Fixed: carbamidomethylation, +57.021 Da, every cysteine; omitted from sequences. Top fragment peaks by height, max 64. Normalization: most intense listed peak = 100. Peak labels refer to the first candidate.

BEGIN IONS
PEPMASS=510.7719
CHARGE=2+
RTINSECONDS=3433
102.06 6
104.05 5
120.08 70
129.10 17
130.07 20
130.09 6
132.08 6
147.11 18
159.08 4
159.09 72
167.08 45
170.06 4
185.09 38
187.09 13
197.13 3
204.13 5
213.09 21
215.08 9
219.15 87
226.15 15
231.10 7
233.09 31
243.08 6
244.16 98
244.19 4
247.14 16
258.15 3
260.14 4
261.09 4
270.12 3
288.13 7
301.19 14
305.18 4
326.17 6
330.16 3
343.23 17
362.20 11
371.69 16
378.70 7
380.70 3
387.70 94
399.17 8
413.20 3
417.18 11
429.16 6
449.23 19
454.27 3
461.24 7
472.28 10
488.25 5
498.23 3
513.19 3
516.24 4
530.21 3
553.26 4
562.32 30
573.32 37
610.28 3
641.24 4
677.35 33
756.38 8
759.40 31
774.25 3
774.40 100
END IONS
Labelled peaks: {"y8": 774.40, "y8^2": 387.70, "a2": 219.15, "imm F": 120.08, "int PD-CO": 185.09, "y7": 677.35, "y6": 562.32, "int PD": 213.09, "y5": 449.23, "y1": 147.11, "y1-H2O": 129.10, "b2": 247.14, "y4": 362.20, "y8-H2O": 756.38, "y9^2": 461.24, "y8-H2O^2": 378.70, "y1-NH3": 130.09, "int PDL": 326.17, "y2": 204.13, "y3": 305.18, "int GT": 159.08, "int PDLS": 413.20, "int LSG": 258.15}
Peptide: VFPDLSGTGK - 0.99
Chemical formula: C46H73N11O15
Error: +0.5 ppm
Intensity explained: 52%
Bonds covered: 9 of 9
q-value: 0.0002
Probable co-eluting peptide: EMWTEVPK, 2+, precursor 510.25. Ions: y2 244.16, b2 261.09, y3 343.23, y4 472.28, y5 573.32, y6 759.40

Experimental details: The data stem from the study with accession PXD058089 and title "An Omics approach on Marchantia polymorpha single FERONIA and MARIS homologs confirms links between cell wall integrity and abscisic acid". The sample material stems from Marchantia polymorpha. Conditions of this sample: run type: fraction series; material: thallus with rhizoids; pooled conditions: Tak-1, Tak-2, Mpfer-1, Mpmri-1; extract: strong cation exchange fractionation; fraction: SCX fraction 5. Protease used: trypsin. Setup: Q Exactive Plus, HCD.